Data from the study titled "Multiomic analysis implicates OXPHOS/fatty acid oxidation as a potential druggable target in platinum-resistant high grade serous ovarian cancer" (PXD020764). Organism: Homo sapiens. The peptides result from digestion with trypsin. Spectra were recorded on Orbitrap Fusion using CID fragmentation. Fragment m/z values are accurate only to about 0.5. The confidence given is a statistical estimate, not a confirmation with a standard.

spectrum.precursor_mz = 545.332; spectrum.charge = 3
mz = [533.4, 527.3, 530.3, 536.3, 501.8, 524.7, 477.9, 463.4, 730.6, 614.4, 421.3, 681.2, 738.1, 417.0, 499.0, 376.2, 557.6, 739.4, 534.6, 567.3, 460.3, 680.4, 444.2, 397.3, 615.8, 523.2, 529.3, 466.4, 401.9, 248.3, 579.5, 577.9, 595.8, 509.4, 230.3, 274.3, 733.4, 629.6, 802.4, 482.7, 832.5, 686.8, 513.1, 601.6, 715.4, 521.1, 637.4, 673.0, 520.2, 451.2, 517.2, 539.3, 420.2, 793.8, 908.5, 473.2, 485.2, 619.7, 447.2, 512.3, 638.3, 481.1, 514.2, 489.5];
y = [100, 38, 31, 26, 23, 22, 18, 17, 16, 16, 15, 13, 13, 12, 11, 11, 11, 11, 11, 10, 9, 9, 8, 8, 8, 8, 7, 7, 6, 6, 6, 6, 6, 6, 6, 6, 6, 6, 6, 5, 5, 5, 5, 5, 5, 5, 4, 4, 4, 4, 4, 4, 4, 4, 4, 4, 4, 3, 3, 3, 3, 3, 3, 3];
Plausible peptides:
1. (tmt)-VFSGLVSTGLK(ac)VR (prob. 0.99)
Chemical formula: C72[13C]4H129N18[15N]O20; Theoretical neutral mass: 1632.9766 Da; Bond coverage: 8 of 12; Observed mass: 1632.974 Da; Order not shown by the fragments: V1-S3, G4-L5, G9-L10
What each peak is: 444.2: y3, 614.4: y5, 802.4: y7, 401.9: y7++, 536.3: y10++, 733.4: b5, 832.5: b6, 417.0: b6++, 460.3: b7++, 681.2: b11++, 730.6: b12++, 499.0: y9-H2O++, 527.3: y10-H2O++, 501.8: b8-H2O++, 530.3: b9-H2O++